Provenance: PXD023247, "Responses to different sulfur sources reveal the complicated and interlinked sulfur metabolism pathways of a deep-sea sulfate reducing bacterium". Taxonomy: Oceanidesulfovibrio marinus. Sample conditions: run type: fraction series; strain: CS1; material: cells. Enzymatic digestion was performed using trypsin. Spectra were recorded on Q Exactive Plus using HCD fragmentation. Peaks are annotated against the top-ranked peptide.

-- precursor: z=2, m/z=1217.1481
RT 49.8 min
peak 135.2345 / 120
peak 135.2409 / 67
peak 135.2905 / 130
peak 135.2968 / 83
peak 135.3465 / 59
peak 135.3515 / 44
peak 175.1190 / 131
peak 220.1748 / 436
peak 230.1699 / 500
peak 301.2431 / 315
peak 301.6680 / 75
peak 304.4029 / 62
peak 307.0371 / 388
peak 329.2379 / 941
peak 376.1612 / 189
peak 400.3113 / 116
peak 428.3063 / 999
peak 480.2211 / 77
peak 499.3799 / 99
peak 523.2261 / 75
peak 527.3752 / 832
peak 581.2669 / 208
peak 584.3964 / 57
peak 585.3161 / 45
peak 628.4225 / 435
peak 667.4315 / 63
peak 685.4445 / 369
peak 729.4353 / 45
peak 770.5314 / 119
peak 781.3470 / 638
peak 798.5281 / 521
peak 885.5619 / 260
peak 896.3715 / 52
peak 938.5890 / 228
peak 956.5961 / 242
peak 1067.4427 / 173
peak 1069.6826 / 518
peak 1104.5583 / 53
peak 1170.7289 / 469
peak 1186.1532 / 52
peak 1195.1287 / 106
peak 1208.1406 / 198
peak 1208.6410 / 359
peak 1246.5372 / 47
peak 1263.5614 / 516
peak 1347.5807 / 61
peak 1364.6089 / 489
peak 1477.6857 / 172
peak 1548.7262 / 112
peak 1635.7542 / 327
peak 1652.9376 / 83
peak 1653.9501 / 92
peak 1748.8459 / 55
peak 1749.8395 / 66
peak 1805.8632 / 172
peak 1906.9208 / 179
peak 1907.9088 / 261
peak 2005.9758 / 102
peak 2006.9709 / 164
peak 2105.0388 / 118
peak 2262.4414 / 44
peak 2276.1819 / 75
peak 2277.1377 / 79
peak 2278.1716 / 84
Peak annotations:
* 175.1190 = y1 +R
* 480.2211 = y3 +SW[Dioxidation]
* 581.2669 = y4 +T
* 781.3470 = y6 +AE
* 896.3715 = y7 +D
* 1067.4427 = y9 +GN
* 1263.5614 = y11 +PV
* 1364.6089 = y12 +T
* 1477.6857 = y13 +I
* 1548.7262 = y14 +A
* 1635.7542 = y15 +S
* 1748.8459 = y16 +L
* 1805.8632 = y17 +G
* 1906.9208 = y18 +T
* 2005.9758 = y19 +V
* 2105.0388 = y20 +V
* 329.2379 = b1 +[TMT6plex]-V
* 428.3063 = b2 +V
* 527.3752 = b3 +V
* 628.4225 = b4 +T
* 685.4445 = b5 +G
* 798.5281 = b6 +L
* 885.5619 = b7 +S
* 956.5961 = b8 +A
* 1069.6826 = b9 +I
* 1170.7289 = b10 +T
* 1652.9376 = b15
* 376.1612 = y2-NH3
* 1246.5372 = y11-NH3
* 1347.5807 = y12-NH3
* 667.4315 = b5-H2O
* 938.5890 = b8-H2O
* 301.2431 = a1
* 400.3113 = a2
* 499.3799 = a3
* 770.5314 = a6
* 1208.1406 = precursor-H2O++
* 1208.6410 = precursor-NH3++
* 230.1699 = whole tag
* 1653.9501 = b15 iso1
* 1749.8395 = y16 iso1
* 1907.9088 = y18 iso1
* 2006.9709 = y19 iso1
Sequences that fit:
1. [TMT6plex]-VVVTGLSAITPVGNDAETSW[Dioxidation]R	0.90
Molecular formula: C103[13C]4H174N27[15N]O36 | Error: +2.7 ppm | Matched intensity: 85% | Species: Oceanidesulfovibrio marinus